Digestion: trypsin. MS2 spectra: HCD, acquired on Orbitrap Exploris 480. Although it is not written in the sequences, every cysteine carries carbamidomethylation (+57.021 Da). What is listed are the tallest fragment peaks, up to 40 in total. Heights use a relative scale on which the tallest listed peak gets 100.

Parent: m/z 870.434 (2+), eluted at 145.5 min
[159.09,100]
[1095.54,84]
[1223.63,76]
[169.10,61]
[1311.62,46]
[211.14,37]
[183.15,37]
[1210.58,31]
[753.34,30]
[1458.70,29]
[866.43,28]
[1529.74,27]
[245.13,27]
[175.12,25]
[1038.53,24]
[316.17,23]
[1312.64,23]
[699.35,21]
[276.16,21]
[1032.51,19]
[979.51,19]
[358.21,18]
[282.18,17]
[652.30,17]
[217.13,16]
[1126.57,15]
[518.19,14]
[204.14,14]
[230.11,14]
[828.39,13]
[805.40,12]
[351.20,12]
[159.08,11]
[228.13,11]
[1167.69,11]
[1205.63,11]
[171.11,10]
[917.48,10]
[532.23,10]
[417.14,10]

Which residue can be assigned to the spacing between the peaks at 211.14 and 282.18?
Observed 71.04, residue mass 71.04, matched to alanine (A).

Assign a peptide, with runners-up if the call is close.
IPAFTDGPLEFFETR (confidence 99%)

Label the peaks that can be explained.
175.12 -> y1, 183.15 -> a2, 211.14 -> b2, 276.16 -> y2, 282.18 -> b3, 316.17 -> int. PAF, 699.35 -> y5, 828.39 -> y6, 1038.53 -> y8, 1095.54 -> y9, 1210.58 -> y10, 1311.62 -> y11, 1458.70 -> y12, 1529.74 -> y13

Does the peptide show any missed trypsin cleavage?
No missed sites.